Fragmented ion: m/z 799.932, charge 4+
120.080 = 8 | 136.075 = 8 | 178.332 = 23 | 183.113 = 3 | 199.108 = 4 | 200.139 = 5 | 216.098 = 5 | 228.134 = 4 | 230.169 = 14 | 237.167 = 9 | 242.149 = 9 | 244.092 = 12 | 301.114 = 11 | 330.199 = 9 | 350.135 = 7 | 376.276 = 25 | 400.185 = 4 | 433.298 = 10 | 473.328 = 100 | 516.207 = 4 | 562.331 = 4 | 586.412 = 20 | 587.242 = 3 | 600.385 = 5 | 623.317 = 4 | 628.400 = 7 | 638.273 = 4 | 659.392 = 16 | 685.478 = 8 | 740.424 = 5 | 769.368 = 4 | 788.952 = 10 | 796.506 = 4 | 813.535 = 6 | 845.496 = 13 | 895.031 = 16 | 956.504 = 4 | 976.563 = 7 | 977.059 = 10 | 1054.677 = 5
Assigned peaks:
200.139  internal-NI-CO
216.098  a2
228.134  internal-NI
230.169  tag ion
237.167  y2++
242.149  internal-QL
244.092  b2
301.114  b3
376.276  y1
400.185  b4
473.328  y2
586.412  y3
685.478  y4
769.368  b8-NH3
796.506  y5-NH3
813.535  y5
956.504  b10
1054.677  y8
Suggested sequence: NEGVSSVLLGASNADQLMENIGAIQVLPK[TMT6plex]
Confidence: probable
Modified residues: a TMT 6/10/11-plex tag on K29
Calculated mass: 3195.7012 Da
Cleavages seen: 10 of 28
Organism: Homo sapiens
Neutral mass: 3195.699 Da
Order not shown by the fragments: N1-E2, S5-G10, A11-I21, G22-I24

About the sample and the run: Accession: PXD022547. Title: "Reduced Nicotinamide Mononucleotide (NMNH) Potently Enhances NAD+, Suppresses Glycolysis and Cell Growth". Taxon: Homo sapiens. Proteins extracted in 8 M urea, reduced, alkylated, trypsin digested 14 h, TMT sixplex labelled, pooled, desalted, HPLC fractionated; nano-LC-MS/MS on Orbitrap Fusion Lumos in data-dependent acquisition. Conditions of this sample: material: cultured cells. Digestion enzyme: trypsin. Run on Orbitrap Fusion Lumos, fragmented with HCD.